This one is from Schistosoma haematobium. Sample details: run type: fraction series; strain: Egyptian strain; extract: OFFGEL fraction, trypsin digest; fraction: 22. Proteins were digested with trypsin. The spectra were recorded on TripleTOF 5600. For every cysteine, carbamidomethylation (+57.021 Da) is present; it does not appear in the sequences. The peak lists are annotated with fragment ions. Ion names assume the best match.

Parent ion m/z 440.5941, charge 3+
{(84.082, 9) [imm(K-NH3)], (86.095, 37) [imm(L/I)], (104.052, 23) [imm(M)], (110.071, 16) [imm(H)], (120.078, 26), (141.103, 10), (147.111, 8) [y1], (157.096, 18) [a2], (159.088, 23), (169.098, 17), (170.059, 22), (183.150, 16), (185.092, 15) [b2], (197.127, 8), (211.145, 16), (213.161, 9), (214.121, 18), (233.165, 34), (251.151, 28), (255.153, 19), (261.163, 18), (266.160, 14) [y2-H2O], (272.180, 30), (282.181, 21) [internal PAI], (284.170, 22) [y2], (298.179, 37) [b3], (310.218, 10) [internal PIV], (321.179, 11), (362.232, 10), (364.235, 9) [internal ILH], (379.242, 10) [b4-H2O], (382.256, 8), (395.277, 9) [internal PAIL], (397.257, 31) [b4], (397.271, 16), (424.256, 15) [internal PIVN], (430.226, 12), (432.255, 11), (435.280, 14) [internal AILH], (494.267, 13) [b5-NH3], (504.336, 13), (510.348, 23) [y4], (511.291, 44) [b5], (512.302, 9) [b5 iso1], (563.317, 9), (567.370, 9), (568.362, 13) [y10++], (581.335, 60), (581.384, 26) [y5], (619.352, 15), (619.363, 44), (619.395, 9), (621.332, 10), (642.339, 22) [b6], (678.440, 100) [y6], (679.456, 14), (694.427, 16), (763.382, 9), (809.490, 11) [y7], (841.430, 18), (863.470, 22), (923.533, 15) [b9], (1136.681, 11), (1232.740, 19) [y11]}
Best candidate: SPIVNMPAILHK
Posterior probability: 99%
Modified residues: none; Calculated mass: 1318.7431 Da; Mass error: +13.1 ppm; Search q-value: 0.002; Observed mass: 1318.760 Da